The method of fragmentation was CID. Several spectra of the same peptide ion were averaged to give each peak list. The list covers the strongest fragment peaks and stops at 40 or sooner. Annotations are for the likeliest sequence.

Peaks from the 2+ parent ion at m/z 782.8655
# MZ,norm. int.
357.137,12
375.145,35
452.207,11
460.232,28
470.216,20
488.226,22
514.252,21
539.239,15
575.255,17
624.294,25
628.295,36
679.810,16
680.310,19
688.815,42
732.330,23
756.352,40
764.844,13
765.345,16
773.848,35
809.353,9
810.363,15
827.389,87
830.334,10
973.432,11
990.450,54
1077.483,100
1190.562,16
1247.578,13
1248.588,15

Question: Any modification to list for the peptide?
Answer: No modification to report.

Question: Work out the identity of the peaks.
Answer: y4 (514.252), y5 (628.295), y6 (756.352), y7 (827.389), y8 (990.450), y9 (1077.483), y9++ (539.239), y10 (1190.562), y11 (1247.578), y11++ (624.294), y12++ (688.815), y13++ (732.330), b4 (375.145), b5 (488.226), b6 (575.255), b8 (809.353), y7-NH3 (810.363), y8-NH3 (973.432), y12-H2O++ (679.810), y12-NH3++ (680.310), b4-H2O (357.137), b5-H2O (470.216), a5 (460.232), p-H2O++ (773.848), y11 13C (1248.588)

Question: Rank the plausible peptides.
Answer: TSEGLSYAQNHETK, very high

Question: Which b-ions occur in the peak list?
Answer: b4, b5, b6 and b8.